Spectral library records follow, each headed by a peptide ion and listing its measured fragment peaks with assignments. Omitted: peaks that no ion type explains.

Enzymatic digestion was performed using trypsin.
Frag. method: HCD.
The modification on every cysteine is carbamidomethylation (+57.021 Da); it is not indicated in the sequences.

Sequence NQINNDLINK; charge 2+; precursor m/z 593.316
129.103; 70 <y1-H2O> | 130.087; 27 <y1-NH3> | 147.113; 44 <y1> | 215.114; 8 <a2> |
226.083; 56 <b2-NH3> | 243.110; 79 <b2> | 244.129; 10 <y2-NH3> | 261.156; 100 <y2> |
339.163; 13 <b3-NH3> | 343.162; 7 <internal-NDL> | 344.120; 13 <internal-NND> | 356.192; 10 <b3> |
374.241; 46 <y3> | 457.203; 26 <internal-INND> | 487.326; 16 <y4> | 602.354; 13 <y5> |
716.395; 18 <y6> | 813.406; 8 <y7-NH3> | 830.443; 49 <y7> | 943.519; 58 <y8>
Est. probability: 0.99

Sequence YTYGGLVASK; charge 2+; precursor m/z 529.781
129.103; 25 <y1-H2O> | 130.086; 9 <y1-NH3> | 136.076; 100 <imm Y> | 147.113; 15 <y1> |
228.136; 4 <internal-GGL> | 234.145; 7 <y2> | 237.124; 36 <a2> | 247.109; 7 <b2-H2O> |
265.119; 16 <b2> | 278.117; 4 <internal-YGG> | 305.182; 12 <y3> | 327.201; 4 <internal-GGLV> |
391.198; 4 <internal-YGGL> | 404.252; 6 <y4> | 574.359; 4 <y6> | 631.381; 22 <y7> |
794.445; 32 <y8> | 895.495; 10 <y9>
Est. probability: 0.99

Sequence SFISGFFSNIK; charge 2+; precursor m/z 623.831
147.113; 26 <y1> | 173.129; 11 <internal-IS-CO> | 200.138; 43 <internal-NI-CO> | 201.123; 12 <internal-IS> |
202.083; 8 <internal-SN> | 207.113; 100 <a2> | 228.135; 16 <internal-NI> | 235.107; 62 <b2> |
461.275; 14 <y4> | 608.339; 12 <y5> | 812.430; 27 <y7> | 899.466; 61 <y8> |
1012.552; 27 <y9>
Est. probability: 0.99

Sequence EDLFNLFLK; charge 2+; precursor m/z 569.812
120.081; 100 <imm F> | 129.102; 15 <y1-H2O> | 130.087; 15 <y1-NH3> | 147.113; 34 <y1> |
227.068; 13 <b2-H2O> | 245.077; 26 <b2> | 260.198; 35 <y2> | 262.119; 15 <internal-FN> |
375.204; 43 <internal-LFN> | 407.266; 23 <y3> | 520.353; 14 <y4> | 634.393; 39 <y5> |
781.464; 35 <y6>
Est. probability: 0.99

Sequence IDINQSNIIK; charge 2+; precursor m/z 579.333
129.102; 47 <y1-H2O> | 130.087; 29 <y1-NH3> | 147.113; 60 <y1> | 199.181; 9 <internal-II-CO> |
200.140; 26 <internal-IN-CO> | 201.124; 77 <a2> | 216.098; 16 <internal-QS> | 227.176; 13 <internal-II> |
228.135; 18 <internal-IN> | 229.119; 68 <b2> | 260.197; 23 <y2> | 315.169; 12 <internal-SNI> |
330.141; 8 <internal-NQS> | 343.161; 8 <internal-DIN> | 443.228; 9 <internal-INQS> | 487.323; 12 <y4> |
570.820; 13 <p-NH3^2> | 574.357; 29 <y5> | 702.417; 32 <y6> | 799.431; 14 <y7-NH3> |
816.458; 100 <y7> | 912.519; 8 <y8-NH3> | 929.548; 43 <y8> | 1027.542; 17 <y9-NH3> |
1044.569; 55 <y9>
Est. probability: 0.99